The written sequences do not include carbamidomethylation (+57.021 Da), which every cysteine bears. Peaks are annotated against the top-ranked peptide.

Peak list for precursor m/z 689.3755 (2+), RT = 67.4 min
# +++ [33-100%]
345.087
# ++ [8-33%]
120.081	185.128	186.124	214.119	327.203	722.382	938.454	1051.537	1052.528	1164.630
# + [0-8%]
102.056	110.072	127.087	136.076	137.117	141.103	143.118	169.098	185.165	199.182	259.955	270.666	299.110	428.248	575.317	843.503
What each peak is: 120.081: Imm-F | 185.128: y1 | 186.124: a2 | 214.119: b2 | 327.203: b3 | 428.248: y4 | 575.317: y5 | 722.382: y6 | 938.454: y8 | 1051.537: y9 | 1164.630: y10
First choice: NVLITDFFGSVR[+10.0083]
Match confidence: confident
Modified residues: a heavy SILAC label on R12
Formula: C57[13C]6H98N12[15N]4O18
Calculated mass: 1376.7328 Da
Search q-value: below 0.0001
Neutral mass: 1376.736 Da
Order not fixed by the main ion series: N1-V2, T5-D6, G9-V11

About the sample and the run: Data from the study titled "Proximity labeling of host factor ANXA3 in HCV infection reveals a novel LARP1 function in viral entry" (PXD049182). The sample: organism: Homo sapiens; hepatitis C virus; strain: Huh7.5; material: cell lysate streptavidin pull-down; extract: biotinylated proteins, streptavidin enrichment, in-gel trypsin digest. The protease used was trypsin. The instrument in this experiment was Q Exactive; ions were fragmented by HCD.